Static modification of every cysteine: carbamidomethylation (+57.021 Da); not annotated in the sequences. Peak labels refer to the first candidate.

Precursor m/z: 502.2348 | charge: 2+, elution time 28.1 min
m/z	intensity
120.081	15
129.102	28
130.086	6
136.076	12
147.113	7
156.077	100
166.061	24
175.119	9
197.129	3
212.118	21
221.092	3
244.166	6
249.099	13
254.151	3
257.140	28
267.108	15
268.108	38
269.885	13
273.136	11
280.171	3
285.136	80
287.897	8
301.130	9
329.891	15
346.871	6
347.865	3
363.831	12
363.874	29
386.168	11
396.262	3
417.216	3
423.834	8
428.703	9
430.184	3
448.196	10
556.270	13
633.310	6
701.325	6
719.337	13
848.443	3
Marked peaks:
m/z 156.077: y1
m/z 386.168: y3
m/z 556.270: y5
m/z 428.703: y7++
m/z 285.136: b2
m/z 448.196: b3
m/z 719.337: b6
m/z 267.108: y2-H2O
m/z 701.325: y6-H2O
m/z 430.184: b3-H2O
m/z 257.140: a2
m/z 221.092: internal YG
m/z 273.136: internal HY-CO
m/z 301.130: internal HY
m/z 120.081: imm(F)
m/z 136.076: imm(Y)
Peptide call: FHYGLTEH
Est. probability: 99%
Mods: none; Calculated mass: 1002.4559 Da; Matched intensity: 56%; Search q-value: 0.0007; From protein: Small ribosomal subunit protein uS4c (rps4, P56799); Taxon: Arabidopsis thaliana; Precursor neutral mass: 1002.455 Da; Termini: one end was not made by the enzyme

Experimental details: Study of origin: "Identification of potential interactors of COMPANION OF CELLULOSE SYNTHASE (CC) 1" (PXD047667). Derived from Arabidopsis thaliana. Sample details: material: seedlings; time: 10 days growth; medium: liquid half-strength Murashige and Skoog with 1% sucrose; extract: microsomal fraction, anti-GFP immunoprecipitation. Digestion of the proteins employed trypsin. Fragment spectra were generated by HCD and measured on Q Exactive HF.